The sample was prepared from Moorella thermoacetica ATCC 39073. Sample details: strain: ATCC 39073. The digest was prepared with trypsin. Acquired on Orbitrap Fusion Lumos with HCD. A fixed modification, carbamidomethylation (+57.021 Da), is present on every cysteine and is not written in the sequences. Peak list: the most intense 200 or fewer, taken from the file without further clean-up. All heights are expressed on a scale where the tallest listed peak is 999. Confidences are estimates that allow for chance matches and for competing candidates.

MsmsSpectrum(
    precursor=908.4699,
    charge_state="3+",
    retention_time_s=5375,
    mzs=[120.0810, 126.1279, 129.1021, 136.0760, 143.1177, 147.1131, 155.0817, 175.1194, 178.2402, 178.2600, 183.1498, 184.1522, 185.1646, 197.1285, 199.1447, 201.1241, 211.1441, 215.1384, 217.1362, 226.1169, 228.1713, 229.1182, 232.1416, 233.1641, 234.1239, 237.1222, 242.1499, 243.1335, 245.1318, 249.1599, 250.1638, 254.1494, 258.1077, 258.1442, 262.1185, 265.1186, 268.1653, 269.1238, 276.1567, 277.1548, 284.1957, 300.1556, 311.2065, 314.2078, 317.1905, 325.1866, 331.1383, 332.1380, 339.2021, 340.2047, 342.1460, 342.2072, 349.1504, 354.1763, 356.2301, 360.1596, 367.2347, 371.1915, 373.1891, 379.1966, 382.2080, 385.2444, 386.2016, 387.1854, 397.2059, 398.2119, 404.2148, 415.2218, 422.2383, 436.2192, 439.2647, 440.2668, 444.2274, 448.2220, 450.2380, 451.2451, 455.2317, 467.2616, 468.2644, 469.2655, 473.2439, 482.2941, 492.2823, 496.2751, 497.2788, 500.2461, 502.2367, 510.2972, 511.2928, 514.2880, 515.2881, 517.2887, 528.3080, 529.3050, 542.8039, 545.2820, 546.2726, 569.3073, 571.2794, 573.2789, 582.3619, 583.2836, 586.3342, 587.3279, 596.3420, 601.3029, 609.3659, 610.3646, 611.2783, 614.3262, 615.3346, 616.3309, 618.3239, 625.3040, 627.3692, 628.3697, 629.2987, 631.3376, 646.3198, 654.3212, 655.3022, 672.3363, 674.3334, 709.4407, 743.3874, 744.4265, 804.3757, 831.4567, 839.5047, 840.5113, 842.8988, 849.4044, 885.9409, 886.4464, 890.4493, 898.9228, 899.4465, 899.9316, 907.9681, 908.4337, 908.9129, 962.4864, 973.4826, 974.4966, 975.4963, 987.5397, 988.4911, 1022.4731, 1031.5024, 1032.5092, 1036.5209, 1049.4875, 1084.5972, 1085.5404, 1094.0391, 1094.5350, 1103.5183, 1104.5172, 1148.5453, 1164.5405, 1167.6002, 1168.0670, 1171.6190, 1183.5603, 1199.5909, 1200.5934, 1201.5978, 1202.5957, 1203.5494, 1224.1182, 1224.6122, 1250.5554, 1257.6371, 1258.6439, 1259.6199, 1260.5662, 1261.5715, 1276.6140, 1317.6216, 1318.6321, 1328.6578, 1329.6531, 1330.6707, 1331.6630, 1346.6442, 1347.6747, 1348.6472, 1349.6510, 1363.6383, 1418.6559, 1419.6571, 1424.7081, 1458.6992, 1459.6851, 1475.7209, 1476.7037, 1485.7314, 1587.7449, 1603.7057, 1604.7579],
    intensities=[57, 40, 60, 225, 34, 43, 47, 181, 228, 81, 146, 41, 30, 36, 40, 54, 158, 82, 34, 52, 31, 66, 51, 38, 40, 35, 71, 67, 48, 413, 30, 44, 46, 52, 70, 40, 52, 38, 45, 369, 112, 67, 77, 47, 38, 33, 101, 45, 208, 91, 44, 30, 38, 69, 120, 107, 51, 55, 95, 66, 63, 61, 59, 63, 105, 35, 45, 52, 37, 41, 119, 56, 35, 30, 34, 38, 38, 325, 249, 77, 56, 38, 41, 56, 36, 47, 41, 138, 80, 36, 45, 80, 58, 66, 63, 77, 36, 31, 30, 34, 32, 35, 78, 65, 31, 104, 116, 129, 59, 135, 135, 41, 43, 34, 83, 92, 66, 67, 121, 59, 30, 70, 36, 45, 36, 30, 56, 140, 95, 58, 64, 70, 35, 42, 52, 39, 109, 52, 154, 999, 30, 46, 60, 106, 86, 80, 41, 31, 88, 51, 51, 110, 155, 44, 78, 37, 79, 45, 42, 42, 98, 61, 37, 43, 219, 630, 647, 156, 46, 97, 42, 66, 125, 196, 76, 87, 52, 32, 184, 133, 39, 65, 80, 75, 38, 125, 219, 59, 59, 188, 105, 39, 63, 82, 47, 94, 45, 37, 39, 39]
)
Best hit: IYIFDTTLRDGEQSPGVSLNIQEK
Chance of being right: 90%
Lower-ranked matches: none
Modified residues: none | Precursor mass error: +2.4 ppm | Matched intensity: 17% | Bond coverage: 16 of 23 | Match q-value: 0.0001 | Observed mass: 2722.388 Da | Stretches of unproven order: I1-Y2, T6-D10, G11-E12, G16-V17
Identified fragments:
147.1131 y1
276.1567 y2
404.2148 y3
517.2887 y4
631.3376 y5
744.4265 y6
831.4567 y7
987.5397 y9
1084.5972 y10
542.8039 y10++
1171.6190 y11
1485.7314 y14
743.3874 y14++
1036.5209 y19++
1094.0391 y20++
1167.6002 y21++
1224.1182 y22++
277.1548 b2
1424.7081 b12
129.1021 y1-H2O
258.1442 y2-H2O
386.2016 y3-H2O
387.1854 y3-NH3
614.3262 y5-NH3
1085.5404 y20-NH3++
249.1599 a2
254.1494 internal-PGV
371.1915 internal-IQE
120.0810 imm(F)
136.0760 imm(Y)
250.1638 a2 M+1
1094.5350 y20++ M+1
1224.6122 y22++ M+1